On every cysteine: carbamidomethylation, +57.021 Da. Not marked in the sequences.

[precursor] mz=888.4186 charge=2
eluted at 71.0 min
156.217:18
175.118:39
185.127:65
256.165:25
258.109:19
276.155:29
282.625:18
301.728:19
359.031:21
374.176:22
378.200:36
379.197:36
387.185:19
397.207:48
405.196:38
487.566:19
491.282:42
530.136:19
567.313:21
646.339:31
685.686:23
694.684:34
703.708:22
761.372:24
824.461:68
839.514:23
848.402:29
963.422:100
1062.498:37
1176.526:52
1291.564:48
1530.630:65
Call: LAATQDNVDSDLQEEK
Confidence in the match: very high
Calculated monoisotopic mass: 1774.8221 Da | Precursor error: +0.3 ppm | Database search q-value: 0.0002 | Organism: Aquifex aeolicus | Order not shown by the fragments: L1-A2, T4-Q5, L12-Q13, E15-K16
Fragment assignments:
b2: 185.127
b3: 256.165
QE internal: 258.109
y2: 276.155
y3-H2O: 387.185
y3: 405.196
y5: 646.339
y6: 761.372
y7: 848.402
y8: 963.422
y9: 1062.498
y10: 1176.526
y11: 1291.564

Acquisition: The sample comes from Aquifex aeolicus. Sample details: strain: VF5; material: cells; medium: SME mineral medium with thiosulfate under H2/CO2; time: late exponential phase; extract: total protein extract (5% SDS), S-Trap digestion. Cleaved with trypsin. The fragmentation method was HCD, and the measurements were made on Q Exactive.